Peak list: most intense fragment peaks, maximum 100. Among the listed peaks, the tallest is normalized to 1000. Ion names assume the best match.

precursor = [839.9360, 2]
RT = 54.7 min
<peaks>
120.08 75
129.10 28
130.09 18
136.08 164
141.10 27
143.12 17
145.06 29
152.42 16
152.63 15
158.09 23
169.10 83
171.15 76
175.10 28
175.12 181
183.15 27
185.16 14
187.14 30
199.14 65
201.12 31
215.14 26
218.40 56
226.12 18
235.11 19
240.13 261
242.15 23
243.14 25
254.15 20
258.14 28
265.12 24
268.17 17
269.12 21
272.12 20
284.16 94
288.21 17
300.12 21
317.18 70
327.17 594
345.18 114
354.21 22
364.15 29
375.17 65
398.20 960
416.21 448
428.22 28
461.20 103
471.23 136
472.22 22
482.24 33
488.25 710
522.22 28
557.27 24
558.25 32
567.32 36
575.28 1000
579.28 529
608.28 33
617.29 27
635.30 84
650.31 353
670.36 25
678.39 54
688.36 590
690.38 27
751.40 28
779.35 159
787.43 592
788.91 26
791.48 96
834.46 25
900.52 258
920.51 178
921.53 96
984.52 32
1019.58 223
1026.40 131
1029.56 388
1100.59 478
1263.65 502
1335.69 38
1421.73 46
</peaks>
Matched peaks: Imm-Y (136.08) | b(1) (145.06) | y(1)-NH3 (158.09) | y(1) (175.12) | internal IS (201.12) | internal EL-CO (215.14) | b(2)-H2O (240.13) | internal EL (243.14) | b(2) (258.14) | internal SPS (272.12) | b(3)-H2O (327.17) | b(3) (345.18) | internal YAE (364.15) | b(4)-H2O (398.20) | b(4) (416.21) | y(4) (488.25) | y(5)-H2O (557.27) | y(5)-NH3 (558.25) | y(5) (575.28) | b(5) (579.28) | b(6) (650.31) | y(6)-H2O (670.36) | y(6) (688.36) | b(7) (779.35) | y(7) (787.43) | y(8) (900.52) | y(9) (1029.56) | y(10) (1100.59) | y(11) (1263.65) | y(13) (1421.73)
What it could be: {"[Carbamyl]-TISAYAELVISPSER": "highly likely"}
Theoretical neutral mass: 1677.8574 Da
Error: +0.0 ppm
Share of listed intensity explained: 78%
Bond coverage: 12 of 14
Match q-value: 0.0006
Taxon: Mus musculus
Observed mass: 1677.857 Da
Stretches of unproven order: P12-E14

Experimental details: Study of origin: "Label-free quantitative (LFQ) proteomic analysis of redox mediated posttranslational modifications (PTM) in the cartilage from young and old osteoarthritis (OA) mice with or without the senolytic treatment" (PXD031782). The biological material was derived from Mus musculus. Peptides were generated by digestion with trypsin. Spectra were acquired on Q Exactive HF.